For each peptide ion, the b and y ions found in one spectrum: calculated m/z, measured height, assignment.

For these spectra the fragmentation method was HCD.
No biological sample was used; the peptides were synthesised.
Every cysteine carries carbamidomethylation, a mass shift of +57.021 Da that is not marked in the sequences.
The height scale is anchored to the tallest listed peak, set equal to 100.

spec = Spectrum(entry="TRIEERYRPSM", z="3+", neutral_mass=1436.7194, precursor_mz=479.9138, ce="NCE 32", m_z=[150.058, 237.090, 258.156, 334.143, 393.217, 405.208, 469.729, 500.283, 534.251, 552.799, 590.793, 629.325, 653.308], RelativeIntensity=[18, 9, 17, 13, 10, 21, 100, 53, 12, 12, 46, 10, 18], assignment=["y(1)", "y(2)", "b(2)", "y(3)", "b(6)(2+)", "y(6)(2+)", "y(7)(2+)", "b(4)", "y(8)(2+)", "b(8)(2+)", "y(9)(2+)", "b(5)", "y(5)"])

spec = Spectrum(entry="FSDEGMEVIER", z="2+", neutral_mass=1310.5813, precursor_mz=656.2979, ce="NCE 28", m_z=[175.119, 235.108, 304.162, 350.135, 417.246, 479.177, 516.314, 536.199, 539.248, 582.764, 645.357, 776.397, 796.282, 833.419, 895.350, 962.461, 1077.488, 1164.520], RelativeIntensity=[10, 26, 13, 18, 20, 8, 24, 2, 1, 3, 39, 24, 1, 100, 1, 35, 77, 41], assignment=["y(1)", "b(2)", "y(2)", "b(3)", "y(3)", "b(4)", "y(4)", "b(5)", "y(9)(2+)", "y(10)(2+)", "y(5)", "y(6)", "b(7)", "y(7)", "b(8)", "y(8)", "y(9)", "y(10)"])

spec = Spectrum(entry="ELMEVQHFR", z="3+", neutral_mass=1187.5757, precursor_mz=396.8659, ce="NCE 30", m_z=[175.119, 230.127, 243.134, 294.156, 322.187, 343.690, 408.212, 459.246, 473.732, 587.305, 686.373, 815.416, 946.456], RelativeIntensity=[44, 23, 6, 7, 65, 35, 29, 100, 30, 89, 62, 31, 1], assignment=["y(1)", "y(3)(2+)", "b(2)", "y(4)(2+)", "y(2)", "y(5)(2+)", "y(6)(2+)", "y(3)", "y(7)(2+)", "y(4)", "y(5)", "y(6)", "y(7)"])